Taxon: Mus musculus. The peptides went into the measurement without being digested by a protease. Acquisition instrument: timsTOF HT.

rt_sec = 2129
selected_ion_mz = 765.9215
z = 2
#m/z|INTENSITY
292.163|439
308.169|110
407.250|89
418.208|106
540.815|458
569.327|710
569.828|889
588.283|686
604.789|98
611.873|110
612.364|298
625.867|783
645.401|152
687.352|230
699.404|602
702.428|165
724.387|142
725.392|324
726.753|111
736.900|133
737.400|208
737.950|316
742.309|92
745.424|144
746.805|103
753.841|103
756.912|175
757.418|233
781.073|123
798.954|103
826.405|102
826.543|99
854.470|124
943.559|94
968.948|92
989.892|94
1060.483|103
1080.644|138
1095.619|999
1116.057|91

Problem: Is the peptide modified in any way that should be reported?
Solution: Nope.

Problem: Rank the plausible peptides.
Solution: GSYKPVIVVHGLFD
Est. probability: 0.99
Also possible: nothing close

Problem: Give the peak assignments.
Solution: b4-18 418.208, b10(2+) 540.815, b11(2+) 569.327, b11(2+)+i 569.828, y5 588.283, y11(2+) 612.364, b12(2+) 625.867, y6 687.352, b13(2+) 699.404, y13(2+) 737.400, b7 745.424, precursor-18(2+) 756.912, precursor-17(2+) 757.418, b9 943.559, y10 1095.619

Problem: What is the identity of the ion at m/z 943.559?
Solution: The annotation at m/z 943.559 is b9, which stands for the first 9 residues (GSYKPVIVV), charge 1+.

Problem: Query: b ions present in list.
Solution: b7, b9, b10, b11, b12 and b13.

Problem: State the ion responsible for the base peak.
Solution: The peak at m/z 1095.619 is the ion y10, which here means the last 10 residues (PVIVVHGLFD), charge 1+.

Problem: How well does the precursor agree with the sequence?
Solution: The computed m/z is 765.9194; the error is therefore +2.8 ppm.